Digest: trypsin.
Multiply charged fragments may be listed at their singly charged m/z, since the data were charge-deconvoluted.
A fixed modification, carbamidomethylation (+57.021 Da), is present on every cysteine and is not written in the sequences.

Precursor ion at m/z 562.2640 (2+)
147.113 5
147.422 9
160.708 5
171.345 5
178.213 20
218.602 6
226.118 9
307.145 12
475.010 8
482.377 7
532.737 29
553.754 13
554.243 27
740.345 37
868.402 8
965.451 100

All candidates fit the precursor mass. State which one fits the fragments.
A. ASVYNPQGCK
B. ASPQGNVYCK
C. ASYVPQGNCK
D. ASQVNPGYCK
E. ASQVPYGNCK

Chosen: B (ASPQGNVYCK). Matching the b and y ions to the spectrum gives 3 for A, 5 for B, 3 for C, 3 for D and 3 for E.

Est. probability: 0.99
Labelled peaks:
147.113 → y1
226.118 → int PQ
307.145 → y2
553.754 → p-17^2
740.345 → y6
868.402 → y7
965.451 → y8